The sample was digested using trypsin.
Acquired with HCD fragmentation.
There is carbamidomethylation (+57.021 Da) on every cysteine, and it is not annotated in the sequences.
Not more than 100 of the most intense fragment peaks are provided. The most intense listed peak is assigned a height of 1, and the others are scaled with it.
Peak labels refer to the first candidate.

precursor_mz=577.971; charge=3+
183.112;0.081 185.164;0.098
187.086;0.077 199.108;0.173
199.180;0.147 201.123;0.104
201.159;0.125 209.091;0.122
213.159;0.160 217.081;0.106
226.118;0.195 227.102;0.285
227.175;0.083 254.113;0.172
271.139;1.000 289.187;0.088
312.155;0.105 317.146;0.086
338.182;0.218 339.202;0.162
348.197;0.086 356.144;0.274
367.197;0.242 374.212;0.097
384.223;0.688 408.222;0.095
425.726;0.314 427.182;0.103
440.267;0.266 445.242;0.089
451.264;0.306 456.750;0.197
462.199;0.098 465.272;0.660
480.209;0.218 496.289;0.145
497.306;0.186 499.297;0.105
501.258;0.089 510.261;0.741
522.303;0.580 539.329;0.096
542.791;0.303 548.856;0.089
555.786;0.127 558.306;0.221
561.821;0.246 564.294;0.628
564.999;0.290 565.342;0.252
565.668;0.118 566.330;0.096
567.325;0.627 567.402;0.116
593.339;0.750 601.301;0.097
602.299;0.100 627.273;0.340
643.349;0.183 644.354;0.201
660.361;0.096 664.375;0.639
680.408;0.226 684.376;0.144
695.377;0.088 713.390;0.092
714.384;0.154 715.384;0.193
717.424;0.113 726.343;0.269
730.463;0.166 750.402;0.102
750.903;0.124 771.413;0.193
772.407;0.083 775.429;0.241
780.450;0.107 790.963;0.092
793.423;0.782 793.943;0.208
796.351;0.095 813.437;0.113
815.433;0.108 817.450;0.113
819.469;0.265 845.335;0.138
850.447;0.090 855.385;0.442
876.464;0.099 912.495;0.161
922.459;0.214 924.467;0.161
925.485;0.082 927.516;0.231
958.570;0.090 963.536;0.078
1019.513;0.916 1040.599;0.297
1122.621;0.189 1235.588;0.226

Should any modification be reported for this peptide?
Affirmative: carbamylation on the N-terminus.

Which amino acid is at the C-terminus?
R, arginine.

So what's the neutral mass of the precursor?
(m/z − 1.00728) × 3 = 1730.891 Da.

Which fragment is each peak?
b2-NH3 at 254.113 | b2 at 271.139 | y2 at 338.182 | int. EPE at 356.144 | b3-NH3 at 367.197 | b3 at 384.223 | int. PEEA at 427.182 | y3 at 451.264 | b4 at 497.306 | y9-H2O²⁺ at 501.258 | y9²⁺ at 510.261 | y4 at 522.303 | b5-H2O at 566.330 | y5 at 593.339 | y6 at 664.375 | b6-H2O at 695.377 | y14-NH3²⁺ at 772.407 | y7 at 793.423 | y8 at 922.459 | y9 at 1019.513 | y11 at 1235.588

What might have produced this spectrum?
[Carbamyl]-QVLLSEPEEAAALYR - very high, 99%

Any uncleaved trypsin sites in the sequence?
None.

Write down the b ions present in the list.
b2, b3 and b4.

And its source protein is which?
Acylamino-acid-releasing enzyme (APEH, P13798), residues 4 to 18.

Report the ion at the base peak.
Assignment for m/z 271.139: b2, i.e. the first 2 residues (QV), charge 1+.